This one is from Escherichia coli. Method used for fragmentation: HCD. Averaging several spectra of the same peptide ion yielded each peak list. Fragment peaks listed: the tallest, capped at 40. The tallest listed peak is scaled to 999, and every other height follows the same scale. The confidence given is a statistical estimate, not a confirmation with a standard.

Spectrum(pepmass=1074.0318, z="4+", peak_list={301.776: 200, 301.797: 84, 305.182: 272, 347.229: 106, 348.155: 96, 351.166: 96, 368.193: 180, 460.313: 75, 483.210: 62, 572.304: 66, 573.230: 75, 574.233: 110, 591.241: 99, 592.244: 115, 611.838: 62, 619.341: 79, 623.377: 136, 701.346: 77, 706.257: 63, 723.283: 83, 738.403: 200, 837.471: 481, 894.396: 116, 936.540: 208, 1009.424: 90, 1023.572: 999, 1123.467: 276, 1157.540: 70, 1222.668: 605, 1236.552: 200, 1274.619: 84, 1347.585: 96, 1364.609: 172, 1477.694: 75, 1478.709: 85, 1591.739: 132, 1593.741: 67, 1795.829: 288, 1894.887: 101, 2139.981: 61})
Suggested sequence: VDQTVQLGQVRTASLAQEGATSSAVGFNIQLNDC(cam)DTNVASK
Est. probability: 90%
PTMs: carbamidomethylation on C34
Intensity explained: 31%
Bond coverage: 12 of 40
Source protein: Type-1 fimbrial protein, A chain (fimA, P04128)
Residues whose order the peaks leave open: V1-T21, S22-A24, G26-F27, C34-D35, T36-V38, A39-K41
Interpreted peaks: 1795.829 y16, 1123.467 y10, 305.182 y3, 1236.552 y11, 1364.609 y12, 1591.739 y14, 894.396 y8, 1894.887 y17, 1347.585 y12-NH3, 1009.424 y9, 1478.709 y13 iso1, 619.341 y6, 1477.694 y13, 2139.981 y20